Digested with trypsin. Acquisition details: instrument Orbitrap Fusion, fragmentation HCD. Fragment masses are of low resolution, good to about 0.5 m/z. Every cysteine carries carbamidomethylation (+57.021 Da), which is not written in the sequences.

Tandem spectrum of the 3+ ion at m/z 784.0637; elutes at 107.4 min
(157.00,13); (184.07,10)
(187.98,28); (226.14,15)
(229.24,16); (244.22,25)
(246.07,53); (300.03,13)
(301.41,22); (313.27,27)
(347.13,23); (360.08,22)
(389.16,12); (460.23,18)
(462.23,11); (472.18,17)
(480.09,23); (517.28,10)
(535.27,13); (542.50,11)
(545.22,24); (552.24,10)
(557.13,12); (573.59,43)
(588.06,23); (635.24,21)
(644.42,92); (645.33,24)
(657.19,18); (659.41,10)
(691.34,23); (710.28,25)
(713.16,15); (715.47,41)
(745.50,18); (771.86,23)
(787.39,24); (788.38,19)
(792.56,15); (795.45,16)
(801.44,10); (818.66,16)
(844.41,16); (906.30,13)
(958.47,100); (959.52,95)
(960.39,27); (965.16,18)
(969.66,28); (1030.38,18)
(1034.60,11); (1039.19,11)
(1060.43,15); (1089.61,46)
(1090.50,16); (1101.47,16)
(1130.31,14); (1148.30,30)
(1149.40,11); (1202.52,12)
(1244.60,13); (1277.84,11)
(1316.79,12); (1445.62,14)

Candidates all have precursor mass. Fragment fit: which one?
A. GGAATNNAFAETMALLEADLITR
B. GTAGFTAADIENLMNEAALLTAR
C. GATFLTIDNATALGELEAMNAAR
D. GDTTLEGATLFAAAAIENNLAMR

The answer is B. Count the b and y ions that match: 3 for A, 18 for B, 2 for C and 9 for D.

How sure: high, 99%
Peak identities:
* 246.07 = y2 +AR
* 347.13 = y3 +T
* 460.23 = y4 +L
* 573.59 = y5 +L
* 644.42 = y6 +A
* 715.47 = y7 +A
* 844.41 = y8 +E
* 958.47 = y9 +N
* 1089.61 = y10 +M
* 1202.52 = y11 +L
* 1316.79 = y12 +N
* 1445.62 = y13 +E
* 535.27 = b6
* 1034.60 = b11
* 818.66 = b16^2+
* 157.00 = y1-H2O
* 517.28 = b6-H2O
* 645.33 = y6 13C
* 1090.50 = y10 13C